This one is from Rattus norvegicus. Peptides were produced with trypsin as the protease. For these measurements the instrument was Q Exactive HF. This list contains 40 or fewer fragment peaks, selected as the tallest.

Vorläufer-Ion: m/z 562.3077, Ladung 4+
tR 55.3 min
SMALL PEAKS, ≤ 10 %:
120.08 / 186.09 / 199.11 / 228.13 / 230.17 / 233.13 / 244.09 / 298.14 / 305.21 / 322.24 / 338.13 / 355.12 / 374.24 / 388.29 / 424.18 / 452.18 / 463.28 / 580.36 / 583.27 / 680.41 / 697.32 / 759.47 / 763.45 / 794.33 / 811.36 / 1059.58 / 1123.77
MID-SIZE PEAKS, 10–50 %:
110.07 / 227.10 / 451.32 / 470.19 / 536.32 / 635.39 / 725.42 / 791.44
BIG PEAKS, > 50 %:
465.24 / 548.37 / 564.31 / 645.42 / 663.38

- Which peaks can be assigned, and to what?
  y1 +K[TMTpro] = 451.32 | y2 +P = 548.37 | y3 +P = 645.42 | y4 +N = 759.47 | b1 +[TMTpro]-C[Carbamidomethyl] = 465.24 | b2 +V = 564.31 | b3 +V = 663.38 | b4 +Q = 791.44 | a2 = 536.32 | a3 = 635.39 | a4 = 763.45 | int(PE-CO) = 199.11 | int(PE) = 227.10 | int(VQ) = 228.13 | int(AGD) = 244.09 | int(PEA) = 298.14 | int(PEAGD) = 470.19 | int(PEAGDL) = 583.27 | tag ion = 305.21

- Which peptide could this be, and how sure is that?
  [TMTpro]-C[Carbamidomethyl]VVQPEAGDLNNPPK[TMTpro]
Reliability: very strong
Close rivals: none in contention

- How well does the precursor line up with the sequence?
  Expected m/z 562.3078; deviation -0.2 ppm.

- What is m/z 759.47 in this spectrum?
  It is y4 at m/z 759.47: the last 4 residues (NPPK), charge 1+.